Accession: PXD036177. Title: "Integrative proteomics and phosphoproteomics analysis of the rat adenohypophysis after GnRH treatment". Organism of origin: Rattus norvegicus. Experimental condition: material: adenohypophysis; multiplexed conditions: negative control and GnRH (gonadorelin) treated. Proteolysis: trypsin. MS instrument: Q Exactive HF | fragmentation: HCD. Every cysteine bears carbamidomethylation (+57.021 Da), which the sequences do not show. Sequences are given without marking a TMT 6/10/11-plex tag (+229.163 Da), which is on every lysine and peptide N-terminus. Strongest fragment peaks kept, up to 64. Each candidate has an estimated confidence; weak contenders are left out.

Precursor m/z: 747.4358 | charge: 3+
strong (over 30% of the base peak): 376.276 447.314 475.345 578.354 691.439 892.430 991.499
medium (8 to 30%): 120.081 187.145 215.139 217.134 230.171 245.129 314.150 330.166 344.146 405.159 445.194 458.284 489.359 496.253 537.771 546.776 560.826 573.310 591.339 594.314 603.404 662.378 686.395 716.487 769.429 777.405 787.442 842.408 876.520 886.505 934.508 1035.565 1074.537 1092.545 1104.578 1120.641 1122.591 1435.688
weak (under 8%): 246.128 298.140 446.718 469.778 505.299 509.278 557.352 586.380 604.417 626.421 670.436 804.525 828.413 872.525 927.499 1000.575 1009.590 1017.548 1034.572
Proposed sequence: VIDLPGGGAVFVMEHLK (confidence 90%)
Precursor mass error: +2.3 ppm
Share of listed intensity explained: 18%
Cleavages seen: 7 of 16
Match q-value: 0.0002
Measured neutral mass: 2239.286 Da
Order taken from the database: V1-D3, P5-A9, V10-V12, M13-E14
Peaks accounted for: 120.081: imm. F; 230.171: cleaved tag; 376.276: y(1); 489.359: y(2); 557.352: b(3); 626.421: y(3); 670.436: b(4); 886.505: y(5); 1009.590: b(9)
Likely interfering peptide: M(ox)TLADDVTLDDLIMAK/3 at m/z 747.07, with 447.314: y(2); 578.354: y(3); 591.339: b(3); 662.378: b(4); 691.439: y(4); 777.405: b(5); 804.525: y(5); 892.430: b(6); 991.499: b(7); 1034.572: y(7); 1092.545: b(8); 1435.688: b(11)